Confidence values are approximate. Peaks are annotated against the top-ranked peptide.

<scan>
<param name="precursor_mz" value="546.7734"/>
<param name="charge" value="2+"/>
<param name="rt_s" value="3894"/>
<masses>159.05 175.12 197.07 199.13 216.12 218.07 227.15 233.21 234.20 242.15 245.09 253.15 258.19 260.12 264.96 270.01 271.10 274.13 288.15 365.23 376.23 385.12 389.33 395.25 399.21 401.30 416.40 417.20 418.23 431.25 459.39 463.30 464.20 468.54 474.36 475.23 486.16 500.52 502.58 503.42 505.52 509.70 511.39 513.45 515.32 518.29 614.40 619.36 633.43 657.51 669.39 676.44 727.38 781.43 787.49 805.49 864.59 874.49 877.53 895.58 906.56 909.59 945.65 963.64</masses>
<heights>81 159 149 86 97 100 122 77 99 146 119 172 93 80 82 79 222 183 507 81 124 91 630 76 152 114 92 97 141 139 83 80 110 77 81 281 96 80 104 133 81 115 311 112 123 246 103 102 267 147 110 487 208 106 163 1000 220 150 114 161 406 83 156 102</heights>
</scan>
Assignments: 175.12 is y1; 518.29 is y4; 619.36 is y5; 676.44 is y6; 805.49 is y7; 906.56 is y8; 417.20 is b3; 474.36 is b4; 500.52 is y4-18; 270.01 is b2-18; 399.21 is b3-18; 260.12 is a2; 288.15 is b2 or y2; 389.33 is y3 or a3; 787.49 is b7-18 or y7-18
Proposed sequence: WTEGTETLR (secure, 99%)
Formula: C47H73N13O17 | Theoretical neutral mass: 1091.5247 Da | Precursor mass error: +6.9 ppm | Share of listed intensity explained: 40% | Bonds covered: 6 of 8 | Observed mass: 1091.532 Da | Order taken from the database: E6-L8

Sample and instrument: The sample was taken from Leishmania donovani. Sample details: strain: HU3; material: promastigote cells; time: mid-logarithmic growth phase; medium: RPMI with 10% fetal bovine serum and hemin. Peptides were produced with trypsin as the protease. Spectrometer: LTQ Orbitrap Velos. Fragment masses are of low resolution, good to about 0.5 m/z.